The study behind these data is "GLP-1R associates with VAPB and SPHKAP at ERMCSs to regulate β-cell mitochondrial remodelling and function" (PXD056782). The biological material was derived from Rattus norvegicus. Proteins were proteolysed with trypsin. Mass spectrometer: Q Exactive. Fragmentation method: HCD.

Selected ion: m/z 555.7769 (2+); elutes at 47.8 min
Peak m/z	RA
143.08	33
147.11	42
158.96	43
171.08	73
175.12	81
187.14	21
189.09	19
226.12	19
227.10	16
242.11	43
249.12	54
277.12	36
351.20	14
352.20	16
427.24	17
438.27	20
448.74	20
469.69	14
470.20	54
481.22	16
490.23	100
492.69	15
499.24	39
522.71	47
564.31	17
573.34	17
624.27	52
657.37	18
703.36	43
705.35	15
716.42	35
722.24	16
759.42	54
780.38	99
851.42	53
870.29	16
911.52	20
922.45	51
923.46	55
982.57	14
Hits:
  STAATDVNGFK, probability 0.99
PTMs: none
Formula: C47H75N13O18
Monoisotopic mass: 1109.5353 Da
Mass error: +3.5 ppm
Explained intensity: 33%
Bonds covered: 6 of 10
Ion assignments: 780.38 y7, 171.08 b2-H2O, 923.46 y9 isotope, 851.42 y8, 922.45 y9, 242.11 b3-H2O, 147.11 y1, 189.09 b2, 564.31 y5, 351.20 y3